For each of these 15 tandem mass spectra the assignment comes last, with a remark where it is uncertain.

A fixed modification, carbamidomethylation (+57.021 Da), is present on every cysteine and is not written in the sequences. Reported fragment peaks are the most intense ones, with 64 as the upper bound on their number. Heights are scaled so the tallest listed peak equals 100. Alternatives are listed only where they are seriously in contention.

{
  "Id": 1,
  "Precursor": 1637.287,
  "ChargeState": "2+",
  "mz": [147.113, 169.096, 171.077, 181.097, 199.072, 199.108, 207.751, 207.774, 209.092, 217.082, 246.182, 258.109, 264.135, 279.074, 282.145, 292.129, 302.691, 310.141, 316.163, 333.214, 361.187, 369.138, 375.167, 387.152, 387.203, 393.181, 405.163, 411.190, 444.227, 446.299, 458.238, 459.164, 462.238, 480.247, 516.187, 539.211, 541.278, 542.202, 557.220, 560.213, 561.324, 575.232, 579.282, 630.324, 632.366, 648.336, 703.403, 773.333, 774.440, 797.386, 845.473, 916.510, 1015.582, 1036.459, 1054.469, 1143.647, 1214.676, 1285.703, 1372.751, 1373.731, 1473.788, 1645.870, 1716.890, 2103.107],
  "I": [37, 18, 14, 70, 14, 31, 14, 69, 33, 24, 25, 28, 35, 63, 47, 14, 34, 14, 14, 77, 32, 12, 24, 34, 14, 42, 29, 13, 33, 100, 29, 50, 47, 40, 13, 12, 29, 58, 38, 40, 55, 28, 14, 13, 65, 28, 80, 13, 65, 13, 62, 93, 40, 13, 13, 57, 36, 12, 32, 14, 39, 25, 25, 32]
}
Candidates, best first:
- STSEST[Phospho]PTPTTPAFAATATSAAGAVAAAAADLSVK at M+1 [uncertain]
- STSESTPT[Phospho]PTTPAFAATATSAAGAVAAAAADLSVK at M+1 [outside chance]
- STSES[Phospho]TPTPTTPAFAATATSAAGAVAAAAADLSVK at M+1 [outside chance]
- STSESTPTPTT[Phospho]PAFAATATSAAGAVAAAAADLSVK at M+1 [outside chance]
Assigned peaks (best match): 147.113 = y_1; 169.096 = PA internal; 171.077 = b_2-H2O; 181.097 = PT-H2O internal; 199.072 = SE-H2O internal; 199.108 = PT internal; 217.082 = SE internal; 246.182 = y_2; 258.109 = b_3-H2O; 279.074 = T[Phospho]P internal; 333.214 = y_3; 361.187 = AFAA internal; 387.152 = b_4-H2O; 387.203 = PAFA internal; 405.163 = b_4; 446.299 = y_4; 458.238 = PAFAA internal; 561.324 = y_5; 575.232 = b_6-H3PO4; 632.366 = y_6; 703.403 = y_7; 773.333 = b_8-H3PO4; 774.440 = y_8; 845.473 = y_9; 916.510 = y_10; 1015.582 = y_11; 1143.647 = y_13; 1214.676 = y_14; 1285.703 = y_15; 1372.751 = y_16; 1473.788 = y_17; 1645.870 = y_19; 1716.890 = y_20; 2103.107 = y_24

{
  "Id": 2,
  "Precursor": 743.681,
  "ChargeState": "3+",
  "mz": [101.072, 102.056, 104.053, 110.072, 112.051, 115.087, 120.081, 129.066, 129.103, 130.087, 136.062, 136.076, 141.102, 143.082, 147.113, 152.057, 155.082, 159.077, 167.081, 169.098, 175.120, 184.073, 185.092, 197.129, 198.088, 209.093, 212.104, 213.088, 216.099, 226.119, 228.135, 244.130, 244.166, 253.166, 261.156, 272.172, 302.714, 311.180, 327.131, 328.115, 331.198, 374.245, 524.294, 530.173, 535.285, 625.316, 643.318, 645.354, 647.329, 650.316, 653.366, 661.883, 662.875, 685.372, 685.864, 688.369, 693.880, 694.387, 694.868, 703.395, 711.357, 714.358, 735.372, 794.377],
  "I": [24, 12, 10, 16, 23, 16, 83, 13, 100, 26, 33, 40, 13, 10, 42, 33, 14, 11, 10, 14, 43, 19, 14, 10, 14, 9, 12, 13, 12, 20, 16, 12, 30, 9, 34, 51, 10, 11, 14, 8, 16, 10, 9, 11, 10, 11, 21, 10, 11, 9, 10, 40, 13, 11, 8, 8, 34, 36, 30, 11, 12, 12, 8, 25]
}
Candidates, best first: no reliable match

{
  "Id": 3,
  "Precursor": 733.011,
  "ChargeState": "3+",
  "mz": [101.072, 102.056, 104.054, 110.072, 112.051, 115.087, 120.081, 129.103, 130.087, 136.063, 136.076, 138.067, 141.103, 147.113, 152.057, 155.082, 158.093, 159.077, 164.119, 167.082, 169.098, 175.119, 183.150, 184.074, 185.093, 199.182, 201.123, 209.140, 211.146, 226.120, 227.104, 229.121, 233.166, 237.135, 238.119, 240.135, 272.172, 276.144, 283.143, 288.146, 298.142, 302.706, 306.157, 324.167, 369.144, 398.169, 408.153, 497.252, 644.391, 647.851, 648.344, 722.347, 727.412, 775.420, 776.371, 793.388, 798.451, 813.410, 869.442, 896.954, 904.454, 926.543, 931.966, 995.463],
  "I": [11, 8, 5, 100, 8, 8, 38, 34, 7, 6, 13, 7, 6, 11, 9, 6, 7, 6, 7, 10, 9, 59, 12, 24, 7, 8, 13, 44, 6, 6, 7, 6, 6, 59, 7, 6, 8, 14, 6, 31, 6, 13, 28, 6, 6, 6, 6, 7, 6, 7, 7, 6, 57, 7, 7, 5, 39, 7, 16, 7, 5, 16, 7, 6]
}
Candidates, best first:
- HVSPAGT[Phospho]GN[Deamidated]GSSHKAPAAVVDR at M+1 [probable]
Assigned peaks: 110.072 = Imm-H; 141.103 = PA-CO internal; 158.093 = y_1-NH3; 167.082 = SP-H2O internal; 169.098 = PA internal; 175.119 = y_1; 185.093 = SP internal; 209.140 = a_2; 226.120 = PAG internal; 237.135 = b_2; 240.135 = APA internal; 306.157 = b_3-H2O; 324.167 = b_3; 647.851 = y_13²⁺; 727.412 = y_7; 798.451 = y_8; 926.543 = y_9

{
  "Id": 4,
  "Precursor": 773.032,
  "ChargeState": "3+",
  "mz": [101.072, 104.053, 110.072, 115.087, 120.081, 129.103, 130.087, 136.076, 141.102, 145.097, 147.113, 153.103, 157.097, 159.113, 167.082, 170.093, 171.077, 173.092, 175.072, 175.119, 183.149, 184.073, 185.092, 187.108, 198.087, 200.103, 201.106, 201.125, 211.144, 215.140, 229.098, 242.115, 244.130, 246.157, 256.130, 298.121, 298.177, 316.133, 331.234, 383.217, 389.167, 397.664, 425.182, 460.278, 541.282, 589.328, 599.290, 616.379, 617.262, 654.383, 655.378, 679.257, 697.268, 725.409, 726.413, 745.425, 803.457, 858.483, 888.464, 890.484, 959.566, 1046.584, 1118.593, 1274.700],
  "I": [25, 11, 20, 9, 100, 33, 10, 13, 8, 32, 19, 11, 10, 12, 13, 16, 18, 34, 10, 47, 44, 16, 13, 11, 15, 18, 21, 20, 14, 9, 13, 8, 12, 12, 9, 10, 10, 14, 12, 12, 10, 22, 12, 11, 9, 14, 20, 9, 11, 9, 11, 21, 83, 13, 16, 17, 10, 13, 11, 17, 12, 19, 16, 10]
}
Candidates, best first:
- RTS[Phospho]ASNPMSSVDLSTIEEALK at M+1 [uncertain]
- RT[Phospho]SASNPMSSVDLSTIEEALK at M+1 [outside chance]
- RTSAS[Phospho]NPMSSVDLSTIEEALK at M+1 [outside chance]
Assigned peaks (best match): 104.053 = Imm-M; 129.103 = y_1-H2O; 130.087 = y_1-NH3; 147.113 = y_1; 298.121 = PMS-H2O internal; 316.133 = PMS internal; 331.234 = y_3; 389.167 = SSVD internal; 397.664 = b_7²⁺; 460.278 = y_4; 599.290 = b_6-H3PO4; 617.262 = PMSSVD internal; 679.257 = b_6-H2O; 697.268 = b_6; 803.457 = y_7; 890.484 = y_8; 1118.593 = y_10

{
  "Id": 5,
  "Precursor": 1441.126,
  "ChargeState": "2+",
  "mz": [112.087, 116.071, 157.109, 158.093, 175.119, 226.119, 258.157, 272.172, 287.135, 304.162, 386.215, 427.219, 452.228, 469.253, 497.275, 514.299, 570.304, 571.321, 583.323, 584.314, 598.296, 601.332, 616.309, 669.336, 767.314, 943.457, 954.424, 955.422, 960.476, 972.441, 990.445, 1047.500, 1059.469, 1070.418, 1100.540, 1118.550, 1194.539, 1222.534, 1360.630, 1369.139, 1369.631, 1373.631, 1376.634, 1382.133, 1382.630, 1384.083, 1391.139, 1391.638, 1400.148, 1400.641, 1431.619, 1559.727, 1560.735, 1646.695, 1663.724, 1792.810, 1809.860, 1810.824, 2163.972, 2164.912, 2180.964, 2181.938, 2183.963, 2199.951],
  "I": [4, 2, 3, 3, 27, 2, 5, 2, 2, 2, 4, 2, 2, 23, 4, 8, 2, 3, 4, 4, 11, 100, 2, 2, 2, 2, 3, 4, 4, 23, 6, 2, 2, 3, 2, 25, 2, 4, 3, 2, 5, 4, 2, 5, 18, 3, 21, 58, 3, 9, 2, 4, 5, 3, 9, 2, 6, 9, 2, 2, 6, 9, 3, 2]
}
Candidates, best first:
- RTQT[Phospho]EATSDSYPGTADASPFDSPLER at M+2 [probable]
Assigned peaks: 112.087 = Imm-R-NH3; 157.109 = y_1-H2O; 158.093 = y_1-NH3; 175.119 = y_1; 258.157 = b_2; 287.135 = y_2-NH3; 304.162 = y_2; 386.215 = b_3; 427.219 = SPLE internal; 469.253 = b_4-H3PO4; 497.275 = y_4-NH3; 514.299 = y_4; 583.323 = y_5-H2O; 598.296 = b_5-H3PO4; 601.332 = y_5; 669.336 = b_6-H3PO4; 767.314 = b_6; 943.457 = y_8-NH3; 954.424 = y_18-NH3²⁺; 960.476 = y_8; 972.441 = b_9-H3PO4; 1047.500 = y_9; 1059.469 = b_10-H3PO4; 1070.418 = b_9; 1100.540 = y_10-H2O; 1118.550 = y_10; 1222.534 = b_11-H3PO4; 1391.139 = parent-H3PO4²⁺; 1391.638 = parent-H3PO4²⁺ 13C; 1431.619 = parent-NH3²⁺; 1559.727 = y_15; 1560.735 = y_15 13C; 1646.695 = b_15; 1663.724 = b_16-H3PO4; 1792.810 = y_17-NH3; 2180.964 = b_21-H3PO4; 2183.963 = y_21

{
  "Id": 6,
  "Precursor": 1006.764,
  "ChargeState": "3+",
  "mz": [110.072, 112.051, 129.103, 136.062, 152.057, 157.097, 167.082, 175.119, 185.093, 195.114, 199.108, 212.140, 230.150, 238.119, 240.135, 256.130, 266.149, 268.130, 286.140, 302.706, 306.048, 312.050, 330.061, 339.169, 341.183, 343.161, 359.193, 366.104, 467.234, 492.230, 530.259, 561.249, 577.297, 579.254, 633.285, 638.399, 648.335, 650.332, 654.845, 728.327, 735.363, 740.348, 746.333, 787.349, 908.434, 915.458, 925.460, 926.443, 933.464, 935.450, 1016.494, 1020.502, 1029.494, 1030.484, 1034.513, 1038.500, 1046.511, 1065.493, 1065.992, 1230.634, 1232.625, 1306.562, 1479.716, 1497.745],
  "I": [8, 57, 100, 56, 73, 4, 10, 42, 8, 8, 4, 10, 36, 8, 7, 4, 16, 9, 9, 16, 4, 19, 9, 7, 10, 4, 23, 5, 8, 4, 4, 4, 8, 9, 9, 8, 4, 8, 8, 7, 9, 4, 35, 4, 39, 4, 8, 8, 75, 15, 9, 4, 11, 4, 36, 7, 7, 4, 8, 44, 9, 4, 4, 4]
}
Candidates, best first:
- TKEGNTDPSSTS[Phospho]HPTS[Phospho]PVTPTSASSLDR at M+1 [uncertain]
- TKEGNTDPS[Phospho]STSHPTS[Phospho]PVTPTSASSLDR at M+1 [outside chance]
- TKEGNTDPSS[Phospho]TSHPTS[Phospho]PVTPTSASSLDR at M+1 [outside chance]
- TKEGNTDPSST[Phospho]SHPTS[Phospho]PVTPTSASSLDR at M+1 [outside chance]
Assigned peaks (best match): 110.072 = Imm-H; 175.119 = y_1; 212.140 = b_2-H2O; 230.150 = b_2; 268.130 = PTS-H2O internal; 286.140 = PTS internal; 341.183 = b_3-H2O; 359.193 = b_3; 366.104 = PTS[Phospho] internal; 467.234 = y_9²⁺; 530.259 = b_5; 577.297 = y_5; 648.335 = y_6; 650.332 = y_13-H3PO4²⁺; 728.327 = b_7-H2O; 735.363 = y_7; 746.333 = b_7; 915.458 = y_9-H2O; 933.464 = y_9; 1016.494 = y_10-H2O; 1034.513 = y_10; 1230.634 = y_12; 1497.745 = y_15-H3PO4

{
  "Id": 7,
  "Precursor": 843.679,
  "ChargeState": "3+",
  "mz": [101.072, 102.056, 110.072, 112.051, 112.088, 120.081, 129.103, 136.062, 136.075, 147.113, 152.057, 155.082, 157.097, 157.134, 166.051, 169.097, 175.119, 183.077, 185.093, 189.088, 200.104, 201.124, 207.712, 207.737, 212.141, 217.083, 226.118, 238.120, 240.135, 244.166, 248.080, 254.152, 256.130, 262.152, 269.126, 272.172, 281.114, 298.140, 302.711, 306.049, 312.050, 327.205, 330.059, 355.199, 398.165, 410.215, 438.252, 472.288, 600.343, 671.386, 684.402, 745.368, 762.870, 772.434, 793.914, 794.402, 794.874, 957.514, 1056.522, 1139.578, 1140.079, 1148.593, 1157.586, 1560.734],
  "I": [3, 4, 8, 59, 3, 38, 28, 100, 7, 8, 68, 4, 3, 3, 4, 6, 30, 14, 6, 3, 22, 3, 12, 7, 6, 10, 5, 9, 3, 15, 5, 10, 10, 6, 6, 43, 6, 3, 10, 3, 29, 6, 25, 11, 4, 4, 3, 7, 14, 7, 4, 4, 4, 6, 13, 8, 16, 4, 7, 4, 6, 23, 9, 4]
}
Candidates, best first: none found

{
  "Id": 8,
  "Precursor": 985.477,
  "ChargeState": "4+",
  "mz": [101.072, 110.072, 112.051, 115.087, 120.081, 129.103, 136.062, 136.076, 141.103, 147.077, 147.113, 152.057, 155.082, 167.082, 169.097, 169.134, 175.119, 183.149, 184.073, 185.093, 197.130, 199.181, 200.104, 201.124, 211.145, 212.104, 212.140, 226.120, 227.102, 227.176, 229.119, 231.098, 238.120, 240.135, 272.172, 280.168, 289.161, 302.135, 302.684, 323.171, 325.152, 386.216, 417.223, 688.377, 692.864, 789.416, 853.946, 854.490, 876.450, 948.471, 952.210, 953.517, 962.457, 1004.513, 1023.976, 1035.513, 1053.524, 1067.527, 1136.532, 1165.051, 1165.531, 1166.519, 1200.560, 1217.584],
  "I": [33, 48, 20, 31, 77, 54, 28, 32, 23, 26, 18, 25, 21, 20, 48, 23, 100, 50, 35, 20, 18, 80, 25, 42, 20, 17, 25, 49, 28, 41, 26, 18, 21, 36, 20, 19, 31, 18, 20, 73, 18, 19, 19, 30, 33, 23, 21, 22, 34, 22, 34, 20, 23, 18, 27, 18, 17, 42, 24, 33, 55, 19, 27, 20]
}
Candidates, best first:
- GRPISPASTNPFDM[Oxidation]LDHAPLPPQPLS[Phospho]TQSTGTLQNR at M+1 [uncertain]
- GRPISPASTNPFDM[Oxidation]LDHAPLPPQPLST[Phospho]QSTGTLQNR at M+1 [uncertain]
Assigned peaks (best match): 101.072 = Imm-Q; 110.072 = Imm-H; 120.081 = Imm-F; 175.119 = y_1; 289.161 = y_2; 323.171 = PPQ internal; 386.216 = y_7-H2O²⁺; 417.223 = y_3; 688.377 = y_6; 692.864 = y_13-H3PO4²⁺; 789.416 = y_7; 853.946 = y_16-H3PO4²⁺; 876.450 = y_8; 962.457 = b_18²⁺; 1004.513 = y_9; 1067.527 = b_20²⁺; 1217.584 = y_22-NH3²⁺

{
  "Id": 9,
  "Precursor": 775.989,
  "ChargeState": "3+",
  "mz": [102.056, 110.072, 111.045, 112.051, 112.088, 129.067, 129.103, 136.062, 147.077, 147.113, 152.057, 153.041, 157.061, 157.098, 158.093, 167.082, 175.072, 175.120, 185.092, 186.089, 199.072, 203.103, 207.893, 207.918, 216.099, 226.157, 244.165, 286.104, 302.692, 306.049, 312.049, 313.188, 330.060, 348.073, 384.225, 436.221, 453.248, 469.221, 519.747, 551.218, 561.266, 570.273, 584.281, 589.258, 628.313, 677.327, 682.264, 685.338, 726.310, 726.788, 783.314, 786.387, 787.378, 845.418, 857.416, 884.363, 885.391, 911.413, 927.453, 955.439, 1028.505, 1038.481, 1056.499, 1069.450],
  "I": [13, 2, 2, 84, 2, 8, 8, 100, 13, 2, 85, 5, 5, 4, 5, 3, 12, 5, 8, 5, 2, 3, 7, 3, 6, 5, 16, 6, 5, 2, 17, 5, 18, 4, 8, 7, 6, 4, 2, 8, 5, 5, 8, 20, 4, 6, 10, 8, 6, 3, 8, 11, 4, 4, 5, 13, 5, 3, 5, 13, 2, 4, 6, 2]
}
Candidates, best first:
- SSEERPPTATTNATTMS[Phospho]AS[Phospho]PK at M+2 [probable]
Assigned peaks: 102.056 = Imm-E; 112.088 = Imm-R-NH3; 129.103 = y_1-H2O; 147.077 = a_2; 147.113 = y_1; 157.061 = b_2-H2O; 157.098 = y_3-H3PO4²⁺; 175.072 = b_2; 226.157 = y_2-H2O; 244.165 = y_2; 286.104 = b_3-H2O; 313.188 = y_3-H3PO4; 384.225 = y_4-H3PO4; 469.221 = b_9-H2O²⁺; 519.747 = b_10-H2O²⁺; 551.218 = y_5-H3PO4; 561.266 = a_5; 570.273 = b_11-H2O²⁺; 589.258 = b_5; 682.264 = y_6-H3PO4; 783.314 = y_7-H3PO4; 884.363 = y_8-H3PO4; 927.453 = a_9; 955.439 = b_9; 1028.505 = a_10; 1038.481 = b_10-H2O; 1056.499 = b_10; 1069.450 = y_10-H3PO4

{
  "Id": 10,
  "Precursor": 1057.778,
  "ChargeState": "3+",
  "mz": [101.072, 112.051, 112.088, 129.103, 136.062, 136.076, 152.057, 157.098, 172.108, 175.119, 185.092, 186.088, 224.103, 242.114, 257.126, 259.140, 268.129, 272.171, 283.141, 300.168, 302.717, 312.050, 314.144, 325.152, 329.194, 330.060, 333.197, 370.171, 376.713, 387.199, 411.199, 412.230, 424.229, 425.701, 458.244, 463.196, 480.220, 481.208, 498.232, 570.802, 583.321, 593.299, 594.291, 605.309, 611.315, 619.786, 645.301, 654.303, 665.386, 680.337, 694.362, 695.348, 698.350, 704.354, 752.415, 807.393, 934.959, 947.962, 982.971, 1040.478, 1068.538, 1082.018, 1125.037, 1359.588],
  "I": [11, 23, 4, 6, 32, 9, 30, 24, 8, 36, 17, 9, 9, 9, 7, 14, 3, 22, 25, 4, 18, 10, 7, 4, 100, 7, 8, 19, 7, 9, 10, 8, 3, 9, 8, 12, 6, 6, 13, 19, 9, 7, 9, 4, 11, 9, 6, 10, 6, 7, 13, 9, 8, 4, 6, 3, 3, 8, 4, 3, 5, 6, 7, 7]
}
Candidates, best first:
- SPGQQLSPTSPTGYS[Phospho]PTS[Phospho]PQYSPRT[Phospho]PGR [favoured]
- SPGQQLSPTSPTGY[Phospho]SPTS[Phospho]PQYSPRT[Phospho]PGR [outside chance]
Assigned peaks (best match): 101.072 = Imm-Q; 112.088 = Imm-R-NH3; 136.076 = Imm-Y; 157.098 = a_2; 175.119 = y_1; 185.092 = b_2; 186.088 = GQ internal; 224.103 = b_3-H2O; 242.114 = b_3; 257.126 = QQ internal; 283.141 = PGQ internal; 314.144 = GQQ internal; 329.194 = y_3; 333.197 = y_6-H3PO4²⁺; 370.171 = b_4; 376.713 = y_7-H3PO4²⁺; 411.199 = PGQQ internal; 412.230 = y_4-H3PO4; 425.701 = y_7²⁺; 458.244 = y_8-H3PO4²⁺; 480.220 = b_5-H2O; 481.208 = b_5-NH3; 498.232 = b_5; 570.802 = y_10-H3PO4²⁺; 583.321 = a_6; 593.299 = b_6-H2O; 594.291 = b_6-NH3; 611.315 = b_6; 619.786 = y_10²⁺; 654.303 = y_11-H3PO4²⁺; 665.386 = y_6-H3PO4; 680.337 = b_7-H2O; 698.350 = b_7; 752.415 = y_7-H3PO4

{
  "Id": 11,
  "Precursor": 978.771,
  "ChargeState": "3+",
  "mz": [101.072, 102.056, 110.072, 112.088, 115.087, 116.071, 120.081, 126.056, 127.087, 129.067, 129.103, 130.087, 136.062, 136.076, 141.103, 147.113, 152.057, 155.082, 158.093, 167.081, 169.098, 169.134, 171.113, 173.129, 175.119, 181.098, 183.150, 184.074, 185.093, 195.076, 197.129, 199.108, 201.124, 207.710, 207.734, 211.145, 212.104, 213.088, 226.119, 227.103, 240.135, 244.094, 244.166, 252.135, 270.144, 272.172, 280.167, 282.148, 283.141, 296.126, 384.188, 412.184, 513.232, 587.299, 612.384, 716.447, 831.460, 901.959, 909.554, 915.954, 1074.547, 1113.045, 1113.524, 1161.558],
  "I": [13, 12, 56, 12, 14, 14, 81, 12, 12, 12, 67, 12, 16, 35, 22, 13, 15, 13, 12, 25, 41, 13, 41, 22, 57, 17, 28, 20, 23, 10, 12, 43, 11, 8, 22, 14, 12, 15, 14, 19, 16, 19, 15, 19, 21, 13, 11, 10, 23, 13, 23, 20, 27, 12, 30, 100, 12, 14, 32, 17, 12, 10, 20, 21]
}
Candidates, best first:
- TPANEPPPSHAPEHNS[Phospho]DQDDPLALFR at M+2 [favoured]
- TPANEPPPS[Phospho]HAPEHNSDQDDPLALFR at M+2 [outside chance]
Assigned peaks (best match): 101.072 = Imm-Q; 102.056 = Imm-E; 110.072 = Imm-H; 112.088 = Imm-R-NH3; 120.081 = Imm-F; 158.093 = y_1-NH3; 171.113 = a_2; 175.119 = y_1; 181.098 = b_2-H2O; 199.108 = b_2; 252.135 = b_3-H2O; 270.144 = b_3; 283.141 = PAN internal; 384.188 = b_4; 412.184 = PANE internal; 513.232 = b_5; 716.447 = y_6; 831.460 = y_7; 1074.547 = y_9; 1161.558 = y_21-H3PO4²⁺

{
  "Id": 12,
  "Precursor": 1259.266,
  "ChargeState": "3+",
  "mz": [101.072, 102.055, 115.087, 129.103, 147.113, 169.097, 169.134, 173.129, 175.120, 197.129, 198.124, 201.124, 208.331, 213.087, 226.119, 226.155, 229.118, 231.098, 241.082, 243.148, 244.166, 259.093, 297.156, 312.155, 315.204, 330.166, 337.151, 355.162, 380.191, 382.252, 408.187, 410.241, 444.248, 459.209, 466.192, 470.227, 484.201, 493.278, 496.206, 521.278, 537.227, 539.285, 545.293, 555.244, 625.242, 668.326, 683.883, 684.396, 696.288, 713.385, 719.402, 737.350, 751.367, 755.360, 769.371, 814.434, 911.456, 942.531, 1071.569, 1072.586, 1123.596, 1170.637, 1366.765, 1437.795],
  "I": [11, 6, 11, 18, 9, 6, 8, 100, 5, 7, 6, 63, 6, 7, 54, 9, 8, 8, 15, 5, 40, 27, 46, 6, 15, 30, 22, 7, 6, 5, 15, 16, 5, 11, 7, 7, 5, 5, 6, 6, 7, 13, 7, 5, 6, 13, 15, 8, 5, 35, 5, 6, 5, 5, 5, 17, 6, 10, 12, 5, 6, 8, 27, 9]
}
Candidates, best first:
- TVEEPQALEETAAVETS[Phospho]DVEEAPVVEKTPATEAPK at M+1 [uncertain]
- TVEEPQALEET[Phospho]AAVETSDVEEAPVVEKTPATEAPK at M+1 [outside chance]
- TVEEPQALEETAAVET[Phospho]SDVEEAPVVEKTPATEAPK at M+1 [outside chance]
Assigned peaks (best match): 101.072 = Imm-Q; 102.055 = Imm-E; 129.103 = y_1-H2O; 147.113 = y_1; 169.097 = AP internal; 169.134 = PV-CO internal; 173.129 = a_2; 197.129 = PV internal; 198.124 = PQ-CO internal; 201.124 = b_2; 213.087 = ET-H2O internal; 226.119 = PQ internal; 226.155 = y_2-H2O; 229.118 = VE internal; 231.098 = ET internal; 241.082 = EE-H2O internal; 244.166 = y_2; 259.093 = EE internal; 297.156 = PQA internal; 312.155 = b_3-H2O; 315.204 = y_3; 330.166 = b_3; 337.151 = EPQ-H2O internal; 355.162 = EPQ internal; 410.241 = PQAL internal; 444.248 = y_4; 459.209 = b_4; 470.227 = PATEA internal; 484.201 = EEPQ internal; 539.285 = PQALE internal; 545.293 = y_5; 668.326 = PQALEE internal; 683.883 = y_13²⁺; 713.385 = y_7; 719.402 = y_14²⁺; 737.350 = b_7-H2O; 755.360 = b_7; 814.434 = y_8; 942.531 = y_9; 1071.569 = y_10; 1170.637 = y_11; 1366.765 = y_13; 1437.795 = y_14

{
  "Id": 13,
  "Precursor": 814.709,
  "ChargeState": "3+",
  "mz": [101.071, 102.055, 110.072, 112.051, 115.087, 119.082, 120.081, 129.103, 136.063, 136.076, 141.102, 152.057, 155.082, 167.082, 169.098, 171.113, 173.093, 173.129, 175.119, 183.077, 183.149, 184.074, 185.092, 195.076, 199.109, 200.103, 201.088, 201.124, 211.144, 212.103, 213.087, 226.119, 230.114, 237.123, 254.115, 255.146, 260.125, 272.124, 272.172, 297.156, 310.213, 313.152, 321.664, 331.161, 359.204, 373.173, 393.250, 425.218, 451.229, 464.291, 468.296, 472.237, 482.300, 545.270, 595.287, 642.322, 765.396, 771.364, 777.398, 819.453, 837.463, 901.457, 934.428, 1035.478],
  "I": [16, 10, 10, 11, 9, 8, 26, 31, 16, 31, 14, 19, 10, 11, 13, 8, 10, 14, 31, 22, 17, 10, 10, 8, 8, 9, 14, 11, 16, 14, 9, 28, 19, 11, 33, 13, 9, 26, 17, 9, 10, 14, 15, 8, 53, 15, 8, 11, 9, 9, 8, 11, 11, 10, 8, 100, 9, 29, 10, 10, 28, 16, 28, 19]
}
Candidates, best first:
- KSS[Phospho]IVS[Phospho]ITTVTQTYEPADSPR at M+2 [outside chance]
- KS[Phospho]SIVS[Phospho]ITTVTQTYEPADSPR at M+2 [outside chance]
- KSS[Phospho]IVSITT[Phospho]VTQTYEPADSPR at M+2 [outside chance]
- KSS[Phospho]IVSITTVT[Phospho]QTYEPADSPR at M+2 [outside chance]
Assigned peaks (best match): 101.071 = Imm-Q; 102.055 = Imm-E; 136.076 = Imm-Y; 175.119 = y_1; 199.109 = b_2-NH3; 255.146 = y_2-NH3; 272.172 = y_2; 313.152 = y_6-NH3²⁺; 321.664 = y_6²⁺; 331.161 = TQT internal; 359.204 = y_3; 545.270 = y_5; 595.287 = b_5; 642.322 = y_6; 771.364 = y_7; 777.398 = b_7-H3PO4; 934.428 = y_8; 1035.478 = y_9

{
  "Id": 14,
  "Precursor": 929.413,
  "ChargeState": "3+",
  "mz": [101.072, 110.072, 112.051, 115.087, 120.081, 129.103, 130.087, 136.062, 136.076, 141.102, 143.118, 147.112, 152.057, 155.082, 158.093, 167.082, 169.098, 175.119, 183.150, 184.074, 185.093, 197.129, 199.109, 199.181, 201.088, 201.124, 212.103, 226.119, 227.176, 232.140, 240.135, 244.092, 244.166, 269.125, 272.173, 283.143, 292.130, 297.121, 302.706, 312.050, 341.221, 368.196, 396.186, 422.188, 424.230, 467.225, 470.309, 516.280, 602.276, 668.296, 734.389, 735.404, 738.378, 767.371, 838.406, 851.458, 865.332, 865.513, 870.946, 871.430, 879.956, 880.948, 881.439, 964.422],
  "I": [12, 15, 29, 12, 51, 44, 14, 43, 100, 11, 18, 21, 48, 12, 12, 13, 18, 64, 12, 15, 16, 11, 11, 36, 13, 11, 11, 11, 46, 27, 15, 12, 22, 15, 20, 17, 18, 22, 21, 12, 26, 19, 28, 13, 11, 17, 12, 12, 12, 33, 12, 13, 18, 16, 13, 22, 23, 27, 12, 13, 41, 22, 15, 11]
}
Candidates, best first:
- SVPPSSANLAIPSDEES[Phospho]DAAVSFSDGR at M+1 [outside chance]
- S[Phospho]VPPSSANLAIPSDEESDAAVSFSDGR at M+1 [outside chance]
Assigned peaks (best match): 120.081 = Imm-F; 158.093 = y_1-NH3; 169.098 = b_2-H2O; 175.119 = y_1; 232.140 = y_2; 668.296 = y_6; 767.371 = y_7; 838.406 = y_8

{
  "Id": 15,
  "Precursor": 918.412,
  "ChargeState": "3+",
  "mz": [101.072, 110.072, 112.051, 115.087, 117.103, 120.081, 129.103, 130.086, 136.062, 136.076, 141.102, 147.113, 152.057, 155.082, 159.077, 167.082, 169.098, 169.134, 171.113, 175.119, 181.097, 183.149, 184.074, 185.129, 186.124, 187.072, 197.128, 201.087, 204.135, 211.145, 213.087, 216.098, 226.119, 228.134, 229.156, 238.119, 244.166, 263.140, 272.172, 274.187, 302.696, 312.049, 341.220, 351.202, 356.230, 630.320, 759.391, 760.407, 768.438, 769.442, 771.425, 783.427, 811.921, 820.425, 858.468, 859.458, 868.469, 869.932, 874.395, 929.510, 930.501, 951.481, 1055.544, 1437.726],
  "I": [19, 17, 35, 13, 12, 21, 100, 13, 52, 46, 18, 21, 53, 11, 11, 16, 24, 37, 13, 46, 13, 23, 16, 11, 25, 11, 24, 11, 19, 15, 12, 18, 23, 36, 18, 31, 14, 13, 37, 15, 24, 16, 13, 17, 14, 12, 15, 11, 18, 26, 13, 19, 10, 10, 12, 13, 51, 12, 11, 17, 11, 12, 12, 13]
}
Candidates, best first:
- ADSQADN[Deamidated]SQEETIGT[Phospho]PVAVVENAAAGK [outside chance]
- ADSQADNSQEETIGT[Phospho]PVAVVENAAAGK at M+1 [outside chance]
- ADSQADNSQ[Deamidated]EETIGT[Phospho]PVAVVENAAAGK [outside chance]
Assigned peaks (best match): 101.072 = Imm-Q; 129.103 = y_1-H2O; 130.086 = y_1-NH3; 147.113 = y_1; 159.077 = a_2; 186.124 = y_2-H2O; 187.072 = b_2; 204.135 = y_2; 858.468 = y_9; 929.510 = y_10

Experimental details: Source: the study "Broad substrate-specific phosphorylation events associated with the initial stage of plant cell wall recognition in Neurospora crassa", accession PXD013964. Sampled organism(s): Neurospora crassa. Digestion of the proteins employed trypsin. Instrument | Q Exactive.